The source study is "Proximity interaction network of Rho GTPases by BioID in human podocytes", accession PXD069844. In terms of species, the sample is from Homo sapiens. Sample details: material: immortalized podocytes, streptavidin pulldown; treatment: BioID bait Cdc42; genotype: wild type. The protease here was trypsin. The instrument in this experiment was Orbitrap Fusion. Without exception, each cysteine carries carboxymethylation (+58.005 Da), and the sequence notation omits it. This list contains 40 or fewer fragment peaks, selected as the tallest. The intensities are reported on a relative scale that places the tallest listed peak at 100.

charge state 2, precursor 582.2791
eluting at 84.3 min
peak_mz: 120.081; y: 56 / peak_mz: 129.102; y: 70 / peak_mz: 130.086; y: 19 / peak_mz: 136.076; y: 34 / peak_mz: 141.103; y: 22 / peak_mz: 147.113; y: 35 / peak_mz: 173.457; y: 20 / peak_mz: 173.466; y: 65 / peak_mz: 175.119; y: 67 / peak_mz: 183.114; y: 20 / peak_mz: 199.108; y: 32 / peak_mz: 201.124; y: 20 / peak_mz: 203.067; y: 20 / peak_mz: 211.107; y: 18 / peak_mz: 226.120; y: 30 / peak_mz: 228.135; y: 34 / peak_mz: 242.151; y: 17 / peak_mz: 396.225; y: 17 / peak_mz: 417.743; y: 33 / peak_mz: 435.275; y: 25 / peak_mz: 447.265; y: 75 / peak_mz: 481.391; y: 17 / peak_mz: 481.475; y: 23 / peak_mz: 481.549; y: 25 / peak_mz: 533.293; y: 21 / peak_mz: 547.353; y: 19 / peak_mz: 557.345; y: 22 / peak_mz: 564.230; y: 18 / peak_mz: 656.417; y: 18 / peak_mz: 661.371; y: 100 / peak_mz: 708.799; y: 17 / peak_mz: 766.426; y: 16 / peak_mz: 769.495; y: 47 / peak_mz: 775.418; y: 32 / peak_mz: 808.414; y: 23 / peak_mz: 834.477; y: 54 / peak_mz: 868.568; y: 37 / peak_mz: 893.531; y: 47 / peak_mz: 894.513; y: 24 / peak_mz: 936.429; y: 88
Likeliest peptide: LNCNPELFR
Est. probability: 99%
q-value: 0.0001 | From protein: Protein transport protein Sec24A (SEC24A, O95486) | Position in protein: 379-387 | Neutral mass: 1162.544 Da
Peak identities:
mz,ion
120.081,immonium F
175.119,y1
211.107,b2-NH3
228.135,b2
435.275,y3
661.371,y5
775.418,y6
936.429,y7
Another precursor seems to contribute: APQVLVLAPTR [z=2] - b4 396.225, y5 557.345, y6 656.417, y7 769.495, y8 868.568